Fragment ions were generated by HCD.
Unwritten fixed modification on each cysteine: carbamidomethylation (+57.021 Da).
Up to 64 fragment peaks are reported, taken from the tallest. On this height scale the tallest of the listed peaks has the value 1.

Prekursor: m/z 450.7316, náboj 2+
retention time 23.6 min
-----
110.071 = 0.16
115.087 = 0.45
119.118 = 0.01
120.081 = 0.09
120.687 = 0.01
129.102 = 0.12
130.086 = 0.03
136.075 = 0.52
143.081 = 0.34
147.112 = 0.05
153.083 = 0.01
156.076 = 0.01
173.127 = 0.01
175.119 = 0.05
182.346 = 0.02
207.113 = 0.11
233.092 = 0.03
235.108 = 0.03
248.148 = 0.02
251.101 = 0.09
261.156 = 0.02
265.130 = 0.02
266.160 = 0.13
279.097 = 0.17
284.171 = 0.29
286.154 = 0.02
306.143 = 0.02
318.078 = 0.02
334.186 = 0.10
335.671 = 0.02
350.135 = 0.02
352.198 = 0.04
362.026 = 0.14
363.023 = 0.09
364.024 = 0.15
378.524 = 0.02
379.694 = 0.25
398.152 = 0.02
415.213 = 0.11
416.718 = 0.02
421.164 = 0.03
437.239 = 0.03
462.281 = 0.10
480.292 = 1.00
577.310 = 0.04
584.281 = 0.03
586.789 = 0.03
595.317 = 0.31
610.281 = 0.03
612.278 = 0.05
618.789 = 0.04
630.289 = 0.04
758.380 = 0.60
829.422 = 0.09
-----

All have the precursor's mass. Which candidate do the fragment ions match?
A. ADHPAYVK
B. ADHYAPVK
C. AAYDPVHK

C fits best. b and y ions matched in the spectrum: 3 for A, 3 for B and 10 for C.

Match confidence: 0.99
Identified fragments: 147.112 y1, 284.171 y2, 480.292 y4, 595.317 y5, 758.380 y6, 379.694 y6(2+), 829.422 y7, 415.213 y7(2+), 143.081 b2, 306.143 b3, 129.102 y1-H2O, 130.086 y1-NH3, 266.160 y2-H2O, 462.281 y4-H2O, 577.310 y5-H2O, 115.087 a2, 207.113 int(AY-CO), 235.108 int(AY), 251.101 int(YD-CO), 279.097 int(YD), 334.186 int(PVH), 350.135 int(AYD), 110.071 immonium H, 136.075 immonium Y